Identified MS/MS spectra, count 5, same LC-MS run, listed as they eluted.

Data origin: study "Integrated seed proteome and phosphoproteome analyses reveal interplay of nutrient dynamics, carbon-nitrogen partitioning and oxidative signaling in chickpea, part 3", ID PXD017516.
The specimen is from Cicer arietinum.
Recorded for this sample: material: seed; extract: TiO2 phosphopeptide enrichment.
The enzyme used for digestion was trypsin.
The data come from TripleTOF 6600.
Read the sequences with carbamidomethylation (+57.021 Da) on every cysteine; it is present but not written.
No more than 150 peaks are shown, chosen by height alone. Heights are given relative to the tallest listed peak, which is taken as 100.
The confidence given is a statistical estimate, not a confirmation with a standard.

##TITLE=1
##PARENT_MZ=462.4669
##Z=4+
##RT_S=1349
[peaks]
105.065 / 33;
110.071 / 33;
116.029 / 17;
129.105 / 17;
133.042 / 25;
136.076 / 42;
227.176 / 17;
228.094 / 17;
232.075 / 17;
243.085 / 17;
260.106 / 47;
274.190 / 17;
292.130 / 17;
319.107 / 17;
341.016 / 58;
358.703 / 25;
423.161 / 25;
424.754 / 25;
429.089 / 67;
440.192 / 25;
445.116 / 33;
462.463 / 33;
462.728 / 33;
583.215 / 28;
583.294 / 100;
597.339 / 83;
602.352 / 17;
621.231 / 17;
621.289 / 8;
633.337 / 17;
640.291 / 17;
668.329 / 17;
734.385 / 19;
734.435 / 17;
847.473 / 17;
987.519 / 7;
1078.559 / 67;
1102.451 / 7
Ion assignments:
| m/z | ion |
|---|---|
| 583.294 | y10^2+ |
| 597.339 | y5 |
| 1078.559 | y9 |
| 260.106 | b2 |
| 136.076 | Imm-Y |
| 110.071 | Imm-H |
| 462.463 | precursor^4+ |
| 133.042 | Imm-C(cam) |
| 358.703 | y6-H2O^2+ |
| 423.161 | b3 |
| 232.075 | internal CA |
| 274.190 | y2 |
| 292.130 | internal QY |
| 319.107 | internal SCA |
| 847.473 | y7 |
Call: MQYCVSCAIHSHVVR
Confidence: probable
Molecular formula: C77H123N25O22S3
Theoretical neutral mass: 1845.8437 Da

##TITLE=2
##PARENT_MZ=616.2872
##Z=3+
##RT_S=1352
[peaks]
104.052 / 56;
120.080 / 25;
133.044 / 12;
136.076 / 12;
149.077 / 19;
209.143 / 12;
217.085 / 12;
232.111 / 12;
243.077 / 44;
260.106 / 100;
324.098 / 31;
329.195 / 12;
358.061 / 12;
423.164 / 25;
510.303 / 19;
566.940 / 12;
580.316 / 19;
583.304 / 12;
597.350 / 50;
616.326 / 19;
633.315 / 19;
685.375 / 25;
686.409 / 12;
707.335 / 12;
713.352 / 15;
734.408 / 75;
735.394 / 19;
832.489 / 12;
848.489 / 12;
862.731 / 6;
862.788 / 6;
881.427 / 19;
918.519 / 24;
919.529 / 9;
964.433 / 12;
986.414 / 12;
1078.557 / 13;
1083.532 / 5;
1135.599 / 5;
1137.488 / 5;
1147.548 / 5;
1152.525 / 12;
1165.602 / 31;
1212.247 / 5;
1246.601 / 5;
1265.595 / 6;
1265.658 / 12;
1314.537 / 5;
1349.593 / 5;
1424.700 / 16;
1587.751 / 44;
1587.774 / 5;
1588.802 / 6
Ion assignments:
| m/z | ion |
|---|---|
| 260.106 | b2 |
| 734.408 | y6 |
| 104.052 | Imm-M |
| 597.350 | y5 |
| 243.077 | b2-NH3 |
| 1587.751 | y13 |
| 1165.602 | y10 |
| 423.164 | b3 |
| 918.519 | y8 |
| 580.316 | y5-NH3 |
| 1424.700 | y12 |
| 1078.557 | y9 |
| 133.044 | Imm-C(cam) |
| 136.076 | Imm-Y |
| 232.111 | a2 |
| 583.304 | y10^2+ |
| 919.529 | y8 13C |
Call: MQYCVSCAIHSHVVR
Confidence: secure
Molecular formula: C77H123N25O22S3
Theoretical neutral mass: 1845.8437 Da

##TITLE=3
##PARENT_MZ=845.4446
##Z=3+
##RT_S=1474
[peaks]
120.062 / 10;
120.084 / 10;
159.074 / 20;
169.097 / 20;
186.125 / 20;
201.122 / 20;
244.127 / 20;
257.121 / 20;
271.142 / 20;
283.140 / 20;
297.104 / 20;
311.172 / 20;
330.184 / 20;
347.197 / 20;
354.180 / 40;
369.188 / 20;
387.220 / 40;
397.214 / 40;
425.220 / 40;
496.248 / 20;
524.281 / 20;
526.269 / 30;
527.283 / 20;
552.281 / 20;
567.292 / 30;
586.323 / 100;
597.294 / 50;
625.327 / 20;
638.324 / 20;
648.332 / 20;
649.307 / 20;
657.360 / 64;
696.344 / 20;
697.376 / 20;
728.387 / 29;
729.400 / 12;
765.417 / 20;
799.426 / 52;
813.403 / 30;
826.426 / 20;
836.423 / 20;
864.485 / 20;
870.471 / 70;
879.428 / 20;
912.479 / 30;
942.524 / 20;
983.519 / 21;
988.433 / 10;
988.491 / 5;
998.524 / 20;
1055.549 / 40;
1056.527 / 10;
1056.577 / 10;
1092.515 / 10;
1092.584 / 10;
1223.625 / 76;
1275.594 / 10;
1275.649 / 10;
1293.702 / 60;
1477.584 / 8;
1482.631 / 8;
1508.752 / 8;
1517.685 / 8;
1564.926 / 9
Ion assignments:
| m/z | ion |
|---|---|
| 586.323 | y6 |
| 1223.625 | y15 |
| 870.471 | y10 |
| 657.360 | y7 |
| 1293.702 | b16-H2O |
| 799.426 | y9 |
| 354.180 | internal PAGGA |
| 387.220 | b4 |
| 1055.549 | y13 |
| 813.403 | b10 |
| 912.479 | b11 |
| 728.387 | y8 |
| 983.519 | b12 |
| 169.097 | internal AP |
| 201.122 | b2 |
| 271.142 | internal GAAA |
| 283.140 | internal PAGG |
| 311.172 | internal AAPA |
| 347.197 | y3 |
| 998.524 | y12 |
Call: LSSVPSGGGAVAVSAAPAGGAAAAAPAAEAK
Confidence: probable
Molecular formula: C108H180N32O38
Theoretical neutral mass: 2533.3136 Da

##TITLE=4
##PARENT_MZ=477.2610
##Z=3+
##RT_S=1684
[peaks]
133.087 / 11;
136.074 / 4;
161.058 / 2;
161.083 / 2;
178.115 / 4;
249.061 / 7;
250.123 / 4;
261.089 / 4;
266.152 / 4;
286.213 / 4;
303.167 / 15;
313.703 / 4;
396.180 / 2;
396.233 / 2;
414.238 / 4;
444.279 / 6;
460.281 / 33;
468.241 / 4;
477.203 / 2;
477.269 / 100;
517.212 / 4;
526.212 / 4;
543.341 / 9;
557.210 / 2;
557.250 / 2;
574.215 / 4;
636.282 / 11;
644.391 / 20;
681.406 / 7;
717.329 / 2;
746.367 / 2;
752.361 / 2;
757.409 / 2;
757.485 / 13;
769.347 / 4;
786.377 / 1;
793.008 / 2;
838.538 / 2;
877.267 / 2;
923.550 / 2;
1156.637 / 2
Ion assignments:
| m/z | ion |
|---|---|
| 644.391 | y6 |
| 757.485 | y7 |
| 543.341 | y5 |
| 444.279 | y4 |
| 313.703 | y6-H2O^2+ |
| 517.212 | b5 |
| 574.215 | b6 |
| 769.347 | b8-NH3 |
| 557.210 | b6-NH3 |
| 1156.637 | y11 |
| 838.538 | y8-H2O |
| 786.377 | b8 |
Call: AAMENGVLTVTVPK
Confidence: probable
Molecular formula: C62H108N16O20S
Theoretical neutral mass: 1428.7647 Da

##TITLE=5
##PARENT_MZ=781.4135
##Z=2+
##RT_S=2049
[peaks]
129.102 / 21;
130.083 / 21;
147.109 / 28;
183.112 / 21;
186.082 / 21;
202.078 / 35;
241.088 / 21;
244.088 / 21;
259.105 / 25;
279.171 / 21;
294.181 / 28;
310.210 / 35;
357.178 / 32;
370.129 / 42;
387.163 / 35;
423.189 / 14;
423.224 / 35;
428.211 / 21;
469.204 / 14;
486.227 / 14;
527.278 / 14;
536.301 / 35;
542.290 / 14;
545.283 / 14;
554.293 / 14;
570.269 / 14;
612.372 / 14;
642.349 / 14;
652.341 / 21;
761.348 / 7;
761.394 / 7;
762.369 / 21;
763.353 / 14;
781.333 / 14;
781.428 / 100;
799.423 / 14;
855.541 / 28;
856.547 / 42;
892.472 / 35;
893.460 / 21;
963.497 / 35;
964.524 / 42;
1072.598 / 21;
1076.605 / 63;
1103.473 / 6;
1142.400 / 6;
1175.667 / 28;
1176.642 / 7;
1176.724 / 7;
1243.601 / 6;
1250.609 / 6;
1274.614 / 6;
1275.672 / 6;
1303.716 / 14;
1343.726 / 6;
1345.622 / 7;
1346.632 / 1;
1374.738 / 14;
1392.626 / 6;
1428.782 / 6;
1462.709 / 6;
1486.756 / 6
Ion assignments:
| m/z | ion |
|---|---|
| 1076.605 | y9 |
| 370.129 | b4-NH3 |
| 423.224 | y3 |
| 202.078 | b2 |
| 387.163 | b4 |
| 536.301 | y4 |
| 892.472 | y7 |
| 963.497 | y8 |
| 357.178 | internal INE |
| 1175.667 | y10 |
| 259.105 | b3 |
| 129.102 | y1-H2O |
| 130.083 | y1-NH3 |
| 241.088 | b3-H2O |
| 428.211 | internal AINE |
| 652.341 | b7-H2O |
| 762.369 | y6-NH3 |
| 469.204 | b5-NH3 |
| 486.227 | b5 |
| 1303.716 | y11 |
| 761.394 | y6-H2O |
| 1343.726 | y12-NH3 |
Call: SNGQVLAINEIFEK
Confidence: secure
Molecular formula: C69H112N18O23
Theoretical neutral mass: 1560.8148 Da